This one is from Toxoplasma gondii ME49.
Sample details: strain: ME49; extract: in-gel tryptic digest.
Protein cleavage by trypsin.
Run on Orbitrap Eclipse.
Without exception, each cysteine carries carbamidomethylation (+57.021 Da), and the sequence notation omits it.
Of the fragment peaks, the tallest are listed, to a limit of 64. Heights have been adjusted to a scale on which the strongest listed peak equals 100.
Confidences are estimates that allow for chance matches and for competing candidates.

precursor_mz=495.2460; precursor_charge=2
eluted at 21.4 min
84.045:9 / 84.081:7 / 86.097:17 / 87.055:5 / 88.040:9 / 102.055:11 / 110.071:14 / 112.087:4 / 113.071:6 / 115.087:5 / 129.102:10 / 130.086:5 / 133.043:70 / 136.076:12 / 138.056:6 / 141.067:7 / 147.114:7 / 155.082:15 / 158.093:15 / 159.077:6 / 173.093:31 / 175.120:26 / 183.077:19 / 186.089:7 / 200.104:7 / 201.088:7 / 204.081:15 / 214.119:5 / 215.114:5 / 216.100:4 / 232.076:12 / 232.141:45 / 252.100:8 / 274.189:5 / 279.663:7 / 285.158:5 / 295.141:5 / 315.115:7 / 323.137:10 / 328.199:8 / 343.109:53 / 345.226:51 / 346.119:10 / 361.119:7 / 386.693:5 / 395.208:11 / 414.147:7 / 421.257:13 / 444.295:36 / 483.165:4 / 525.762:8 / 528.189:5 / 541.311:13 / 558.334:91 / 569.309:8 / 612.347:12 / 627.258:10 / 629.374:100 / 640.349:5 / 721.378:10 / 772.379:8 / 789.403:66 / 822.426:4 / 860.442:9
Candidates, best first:
  EACANVLGR, firm, 99%
Modified residues: only the fixed ones
Matched intensity: 79%
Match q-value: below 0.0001
Protein: Serine/threonine-protein phosphatase (TGME49_251850, S8GAA8)
Protein positions: 608-616
Assigned peaks: imm E-H2O 84.045; imm L/I 86.097; imm N 87.055; a1 102.055; imm R-NH3 112.087; imm C(cam) 133.043; y1-NH3 158.093; a2 173.093; y1 175.120; b2-H2O 183.077; internal AN 186.089; b2 201.088; internal AC-CO 204.081; internal NV 214.119; y2-NH3 215.114; internal AC 232.076; y2 232.141; internal ANV 285.158; y3-NH3 328.199; b3-H2O 343.109; y3 345.226; internal CAN 346.119; b3 361.119; y7-NH3²⁺ 386.693; y7²⁺ 395.208; b4-H2O 414.147; y4 444.295; b5-H2O 528.189; y5-NH3 541.311; y5 558.334; y6-NH3 612.347; b6-H2O 627.258; y6 629.374; y7-NH3 772.379; y7 789.403; y8 860.442